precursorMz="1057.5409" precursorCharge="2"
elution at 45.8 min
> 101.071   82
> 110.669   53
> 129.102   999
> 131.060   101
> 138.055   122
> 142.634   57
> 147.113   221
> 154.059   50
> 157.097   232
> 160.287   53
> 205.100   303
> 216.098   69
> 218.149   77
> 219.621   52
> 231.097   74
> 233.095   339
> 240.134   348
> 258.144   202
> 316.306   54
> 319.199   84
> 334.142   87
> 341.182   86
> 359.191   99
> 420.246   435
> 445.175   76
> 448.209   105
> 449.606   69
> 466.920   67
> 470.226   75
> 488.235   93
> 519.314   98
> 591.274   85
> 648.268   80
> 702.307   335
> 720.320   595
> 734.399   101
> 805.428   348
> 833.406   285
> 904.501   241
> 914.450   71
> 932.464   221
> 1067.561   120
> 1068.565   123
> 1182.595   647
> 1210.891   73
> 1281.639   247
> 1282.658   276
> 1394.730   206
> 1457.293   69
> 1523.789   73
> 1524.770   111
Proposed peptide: TMTEKEIVDYVASQVTTAK (99%)
PTMs: none; Formula: C91H152N22O33S; Calculated mass: 2113.0613 Da; Share of listed intensity explained: 79%; Cleavages seen: 15 of 18; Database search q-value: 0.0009; Observed mass: 2113.067 Da
Peak assignments: {"101.07": "Imm-Q", "129.10": "y1-H2O", "147.11": "y1", "205.10": "a2", "216.10": "int SQ", "218.15": "y2", "231.10": "int TE", "233.10": "b2", "240.13": "int EK-H2O", "258.14": "int EK", "319.20": "y3", "334.14": "b3", "341.18": "int TEK-H2O", "359.19": "int TEK", "420.25": "y4", "445.18": "b4-H2O", "488.24": "int TEKE", "519.31": "y5", "591.27": "b5", "702.31": "b6-H2O", "720.32": "b6", "734.40": "y7", "805.43": "y8", "833.41": "b7", "904.50": "y9", "914.45": "b8-H2O", "932.46": "b8", "1067.56": "y10", "1068.57": "y10 isotope", "1182.60": "y11", "1394.73": "y13", "1523.79": "y14"}

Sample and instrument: The digest was prepared with trypsin. Fragmentation by HCD; spectra measured on Q Exactive.